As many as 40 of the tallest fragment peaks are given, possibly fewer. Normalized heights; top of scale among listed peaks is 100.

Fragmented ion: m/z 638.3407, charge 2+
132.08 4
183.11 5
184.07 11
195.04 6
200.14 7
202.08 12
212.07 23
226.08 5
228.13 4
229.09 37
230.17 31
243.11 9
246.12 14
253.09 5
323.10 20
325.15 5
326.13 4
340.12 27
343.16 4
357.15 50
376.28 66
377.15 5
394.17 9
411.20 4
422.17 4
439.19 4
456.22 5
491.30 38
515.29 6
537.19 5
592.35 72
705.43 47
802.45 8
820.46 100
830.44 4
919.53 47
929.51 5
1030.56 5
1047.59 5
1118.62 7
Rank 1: NNQVDLTDK(+229.16) - 0.99
Elemental formula: C50[13C]4H91N14[15N]O20
Theoretical neutral mass: 1274.6669 Da
Error: -0.1 ppm
Matched intensity: 82%
Bond coverage: 7 of 8
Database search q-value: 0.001
Labelled peaks:
820.46,y5
592.35,y3
376.28,y1
357.15,b3
705.43,y4
919.53,y6
491.30,y2
229.09,b2
230.17,whole tag
340.12,b3-NH3
212.07,b2-NH3
243.11,int(NQ)
802.45,y5-H2O
200.14,int(QV-CO)
515.29,y7-H2O++
1047.59,y7
456.22,b4
1030.56,y7-NH3
228.13,int(QV)
343.16,int(QVD)
439.19,b4-NH3

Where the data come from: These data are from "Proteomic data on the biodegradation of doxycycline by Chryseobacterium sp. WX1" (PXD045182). Sample organism: Chryseobacterium sp. P567. Experimental condition: strain: WX1; material: cells; time: 24 h; medium: doxycycline degradation medium. The proteins underwent trypsin digestion. The fragmentation method was HCD, and the measurements were made on Orbitrap Exploris 480.